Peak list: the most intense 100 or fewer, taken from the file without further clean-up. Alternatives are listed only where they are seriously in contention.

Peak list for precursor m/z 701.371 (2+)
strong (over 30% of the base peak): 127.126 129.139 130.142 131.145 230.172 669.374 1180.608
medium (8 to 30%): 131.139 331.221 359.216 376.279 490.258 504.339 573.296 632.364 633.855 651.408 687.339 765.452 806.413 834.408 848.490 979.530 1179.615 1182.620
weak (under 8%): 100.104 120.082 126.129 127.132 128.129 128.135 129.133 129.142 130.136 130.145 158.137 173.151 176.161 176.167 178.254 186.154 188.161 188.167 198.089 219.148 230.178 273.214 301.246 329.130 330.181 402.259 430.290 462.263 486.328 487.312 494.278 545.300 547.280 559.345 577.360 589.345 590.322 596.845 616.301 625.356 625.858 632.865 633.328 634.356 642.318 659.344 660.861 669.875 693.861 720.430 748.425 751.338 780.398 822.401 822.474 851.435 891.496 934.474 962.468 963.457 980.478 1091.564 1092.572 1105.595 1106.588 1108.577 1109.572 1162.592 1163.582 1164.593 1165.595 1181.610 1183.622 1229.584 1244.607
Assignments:
376.28 → y_1 +K[TMT6plex]
504.34 → y_2 +Q
651.41 → y_3 +F
765.45 → y_4 +N
359.22 → b_1 +[TMT6plex]-E
490.26 → b_2 +M
751.34 → b_4 +M[Oxidation]N
486.33 → y_2-H2O
487.31 → y_2-NH3
748.43 → y_4-NH3
848.49 → y_5-CH4SO
979.53 → y_6-CH4SO
573.30 → b_3-CH4SO
687.34 → b_4-CH4SO
834.41 → b_5-CH4SO
962.47 → b_6-CH4SO
331.22 → a_1
462.26 → a_2
669.37 → p-CH4SO^2
120.08 → Imm-F
230.17 → whole tag
126.13 → reporter ion
127.13 → reporter ion
127.13 → reporter ion
128.13 → reporter ion
128.14 → reporter ion
129.13 → reporter ion
129.14 → reporter ion
129.14 → reporter ion
130.14 → reporter ion
130.14 → reporter ion
130.15 → reporter ion
131.14 → reporter ion
131.15 → reporter ion
669.88 → p-CH4SO^2 13C
Top candidate: [TMT6plex]-EMM[Oxidation]NFQK[TMT6plex] (near certain, 99%)
Matched intensity: 71% | Cleavages seen: 6 of 6 | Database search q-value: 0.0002 | Taxon: Desulfitobacterium hafniense | Observed mass: 1400.727 Da | Order not fixed by the main ion series: none

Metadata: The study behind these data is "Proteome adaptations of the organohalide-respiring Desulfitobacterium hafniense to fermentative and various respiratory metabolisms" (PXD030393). Organism: Desulfitobacterium hafniense DCB-2. Sample conditions: strain: DCB-2; material: cells; extract: OFF-Gel peptide fraction; fraction: 07. Proteolysis was carried out with trypsin. The peptide ions were fragmented by HCD; the mass spectrometer was Orbitrap Fusion Lumos.